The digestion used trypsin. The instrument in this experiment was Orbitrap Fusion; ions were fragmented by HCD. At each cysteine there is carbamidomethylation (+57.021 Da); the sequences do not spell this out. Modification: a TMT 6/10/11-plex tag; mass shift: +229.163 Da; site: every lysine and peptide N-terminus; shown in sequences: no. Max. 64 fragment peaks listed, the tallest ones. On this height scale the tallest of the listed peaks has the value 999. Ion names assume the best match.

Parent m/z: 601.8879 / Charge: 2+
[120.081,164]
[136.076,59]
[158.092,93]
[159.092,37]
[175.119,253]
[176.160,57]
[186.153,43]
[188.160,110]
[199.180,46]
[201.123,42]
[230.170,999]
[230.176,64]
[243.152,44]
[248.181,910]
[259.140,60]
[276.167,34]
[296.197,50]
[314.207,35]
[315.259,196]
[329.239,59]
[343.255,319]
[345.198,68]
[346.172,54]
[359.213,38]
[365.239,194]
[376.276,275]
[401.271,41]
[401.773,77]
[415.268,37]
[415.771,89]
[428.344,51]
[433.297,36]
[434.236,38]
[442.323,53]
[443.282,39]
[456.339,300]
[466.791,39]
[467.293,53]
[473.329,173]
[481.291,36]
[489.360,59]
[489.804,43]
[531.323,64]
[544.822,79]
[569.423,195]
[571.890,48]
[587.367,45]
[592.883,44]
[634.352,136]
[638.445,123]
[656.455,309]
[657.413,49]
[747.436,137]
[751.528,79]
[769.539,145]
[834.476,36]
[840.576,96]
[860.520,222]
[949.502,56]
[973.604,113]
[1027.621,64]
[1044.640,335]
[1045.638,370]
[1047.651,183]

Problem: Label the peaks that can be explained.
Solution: 175.119 is y1; 276.167 is y2; 434.236 is y4; 634.352 is y6; 747.436 is y7; 860.520 is y8; 343.255 is b1; 456.339 is b2; 569.423 is b3; 656.455 is b4; 769.539 is b5; 840.576 is b6; 158.092 is y1-NH3; 259.140 is y2-NH3; 346.172 is y3-NH3; 638.445 is b4-H2O; 751.528 is b5-H2O; 315.259 is a1; 428.344 is a2; 592.883 is precursor-H2O^2; 296.197 is internal LIS-H2O; 314.207 is internal LIS; 230.170 is whole tag

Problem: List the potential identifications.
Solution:
1. LLISLASTR: 0.99

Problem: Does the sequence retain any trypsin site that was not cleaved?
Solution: None present.

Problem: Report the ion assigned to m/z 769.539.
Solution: Peak at m/z 769.539, assigned b5: the first 5 residues (LLISL), charge 1+.